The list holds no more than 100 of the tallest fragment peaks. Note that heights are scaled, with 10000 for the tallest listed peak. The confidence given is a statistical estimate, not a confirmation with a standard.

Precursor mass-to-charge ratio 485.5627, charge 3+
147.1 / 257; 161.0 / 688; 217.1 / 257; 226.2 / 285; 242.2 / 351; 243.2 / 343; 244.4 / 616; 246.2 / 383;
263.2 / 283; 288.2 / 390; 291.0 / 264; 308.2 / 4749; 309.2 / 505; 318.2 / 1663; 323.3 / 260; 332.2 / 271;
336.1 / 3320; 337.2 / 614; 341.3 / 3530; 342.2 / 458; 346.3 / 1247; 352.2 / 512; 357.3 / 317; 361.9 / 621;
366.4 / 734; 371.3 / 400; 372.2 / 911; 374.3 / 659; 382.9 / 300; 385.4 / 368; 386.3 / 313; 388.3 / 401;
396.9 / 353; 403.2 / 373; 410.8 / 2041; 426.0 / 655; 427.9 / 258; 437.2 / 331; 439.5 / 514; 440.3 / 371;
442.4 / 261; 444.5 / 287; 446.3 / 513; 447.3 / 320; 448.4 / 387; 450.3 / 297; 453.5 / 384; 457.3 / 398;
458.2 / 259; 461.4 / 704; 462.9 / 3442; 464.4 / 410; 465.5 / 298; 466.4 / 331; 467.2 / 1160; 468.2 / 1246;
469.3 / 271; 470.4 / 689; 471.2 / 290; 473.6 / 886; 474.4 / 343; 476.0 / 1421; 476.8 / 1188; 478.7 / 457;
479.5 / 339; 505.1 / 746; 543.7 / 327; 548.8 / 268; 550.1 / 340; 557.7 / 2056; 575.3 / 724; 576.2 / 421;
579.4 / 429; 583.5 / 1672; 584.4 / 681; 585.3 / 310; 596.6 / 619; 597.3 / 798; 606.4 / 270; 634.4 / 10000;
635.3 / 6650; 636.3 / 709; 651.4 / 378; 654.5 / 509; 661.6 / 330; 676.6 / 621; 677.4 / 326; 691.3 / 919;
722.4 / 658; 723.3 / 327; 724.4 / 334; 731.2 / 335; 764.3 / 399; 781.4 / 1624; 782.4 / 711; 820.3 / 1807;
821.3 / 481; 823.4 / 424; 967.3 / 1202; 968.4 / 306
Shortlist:
1. FNNEWEFFPPK [99%]
Mods: none | Elemental formula: C72H91N15O18 | Precursor error: -0.3 ppm | Matched intensity: 20% | Cleavages seen: 6 of 10 | Neutral mass: 1453.666 Da
Annotation: y1 = 147.1 | y5++ = 318.2 | y3 = 341.3 | b5++ = 346.3 | b6++ = 410.8 | y7++ = 476.0 | b8++ = 557.7 | b5 = 691.3 | y6 = 764.3 | b6 = 820.3 | b6 13C = 821.3 | b7 = 967.3 | b7 13C = 968.4

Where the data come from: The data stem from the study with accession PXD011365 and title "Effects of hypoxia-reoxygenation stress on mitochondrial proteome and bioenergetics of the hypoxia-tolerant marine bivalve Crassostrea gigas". organism=Magallana gigas. Sample details: material: gill mitochondria; extract: phosphoprotein-enriched mitochondrial proteins. The digest was prepared with trypsin. Low-resolution MS/MS; allow 0.5 m/z on fragment masses.